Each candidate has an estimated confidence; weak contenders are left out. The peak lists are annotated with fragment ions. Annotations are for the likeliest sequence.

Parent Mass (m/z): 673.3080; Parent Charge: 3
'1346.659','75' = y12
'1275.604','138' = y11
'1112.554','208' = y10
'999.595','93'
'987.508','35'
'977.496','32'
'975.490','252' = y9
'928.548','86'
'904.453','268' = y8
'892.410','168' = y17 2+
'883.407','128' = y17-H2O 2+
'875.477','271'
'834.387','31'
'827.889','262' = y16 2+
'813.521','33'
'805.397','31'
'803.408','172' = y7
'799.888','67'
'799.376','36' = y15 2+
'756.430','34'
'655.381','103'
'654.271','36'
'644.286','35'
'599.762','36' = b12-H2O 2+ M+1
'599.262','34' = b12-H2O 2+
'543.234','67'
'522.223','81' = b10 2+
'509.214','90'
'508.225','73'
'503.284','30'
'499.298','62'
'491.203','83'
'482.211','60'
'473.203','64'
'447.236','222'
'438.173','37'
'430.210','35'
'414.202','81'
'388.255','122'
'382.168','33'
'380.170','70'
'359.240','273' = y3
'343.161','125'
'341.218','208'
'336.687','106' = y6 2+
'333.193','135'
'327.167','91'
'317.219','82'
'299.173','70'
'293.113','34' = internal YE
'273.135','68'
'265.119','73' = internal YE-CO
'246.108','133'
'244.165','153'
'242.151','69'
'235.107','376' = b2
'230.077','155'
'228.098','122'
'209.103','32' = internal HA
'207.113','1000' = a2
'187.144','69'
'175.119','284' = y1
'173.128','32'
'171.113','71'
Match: AYEGGGHAYHATMPTDALR
Posterior probability: 99%
Modifications: none; Chemical formula: C87H128N26O28S; Theoretical neutral mass: 2016.9112 Da; Precursor error: -4.5 ppm; Bond coverage: 12 of 18; Protein: Aminotransferase family protein (SPO1370, Q5LTP3); Residues: 239-257; Species: Ruegeria pomeroyi; Precursor neutral mass: 2016.902 Da

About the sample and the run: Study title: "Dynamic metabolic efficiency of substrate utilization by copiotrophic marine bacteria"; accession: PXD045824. The study covers Alteromonas macleodii and Ruegeria pomeroyi DSS-3. Experimental condition: strain: DSS-3; material: cells; medium: acetate. The peptides result from digestion with trypsin. The instrument used was Orbitrap Fusion.